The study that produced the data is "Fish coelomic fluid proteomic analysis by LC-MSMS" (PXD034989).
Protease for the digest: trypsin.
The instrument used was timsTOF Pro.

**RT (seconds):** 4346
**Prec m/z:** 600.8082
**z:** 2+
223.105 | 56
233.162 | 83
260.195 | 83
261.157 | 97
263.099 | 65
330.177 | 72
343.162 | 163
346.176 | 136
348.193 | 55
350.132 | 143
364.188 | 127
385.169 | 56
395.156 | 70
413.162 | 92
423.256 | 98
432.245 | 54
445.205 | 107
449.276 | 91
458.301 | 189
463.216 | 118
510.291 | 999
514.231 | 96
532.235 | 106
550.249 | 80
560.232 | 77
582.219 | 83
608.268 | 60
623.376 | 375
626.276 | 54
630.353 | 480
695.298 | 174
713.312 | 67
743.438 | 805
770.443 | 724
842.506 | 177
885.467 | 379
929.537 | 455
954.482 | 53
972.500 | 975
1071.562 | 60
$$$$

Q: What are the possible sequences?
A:
1. EVSDFISYLK	99%

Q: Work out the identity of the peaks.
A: y4 = 510.291, y8 = 972.500, y6 = 770.443, y7 = 885.467, y5 = 623.376, int SDF = 350.132, int SDFI = 463.216, y3 = 423.256, int FI = 261.157, b4-H2O = 413.162, int FI-CO = 233.162, y2 = 260.195, b5-H2O = 560.232, int FIS-H2O = 330.177, int DF = 263.099, y9 = 1071.562, int FIS = 348.193, y8-H2O = 954.482

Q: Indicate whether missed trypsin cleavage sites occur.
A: Zero missed sites.

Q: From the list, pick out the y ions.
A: y2, y3, y4, y5, y6, y7, y8 and y9.